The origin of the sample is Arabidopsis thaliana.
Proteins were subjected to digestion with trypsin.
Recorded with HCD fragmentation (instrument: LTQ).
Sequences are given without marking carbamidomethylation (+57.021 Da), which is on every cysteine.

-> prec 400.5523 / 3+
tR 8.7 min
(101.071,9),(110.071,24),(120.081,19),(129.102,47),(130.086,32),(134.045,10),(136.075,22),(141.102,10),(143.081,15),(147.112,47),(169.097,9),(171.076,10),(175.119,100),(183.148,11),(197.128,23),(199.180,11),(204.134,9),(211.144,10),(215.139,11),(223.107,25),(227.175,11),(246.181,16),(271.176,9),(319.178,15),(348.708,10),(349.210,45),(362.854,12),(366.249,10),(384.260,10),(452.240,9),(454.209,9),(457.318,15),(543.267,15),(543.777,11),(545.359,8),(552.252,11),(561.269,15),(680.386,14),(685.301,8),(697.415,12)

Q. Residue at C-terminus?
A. It is lysine (K).

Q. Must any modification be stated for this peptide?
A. No.

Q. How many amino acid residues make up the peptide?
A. Residue count: 11.

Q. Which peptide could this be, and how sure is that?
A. {"LPATQKPMEGK": 0.99}

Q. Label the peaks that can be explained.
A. {"y1": 147.112, "y1-H2O": 129.102, "y1-NH3": 130.086, "y5": 561.269, "a2": 183.148, "b2": 211.144, "y2": 204.134, "Q immonium": 101.071}

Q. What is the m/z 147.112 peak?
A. The peak at m/z 147.112 is assigned to y1, which represents the last residue (K), charge 1+.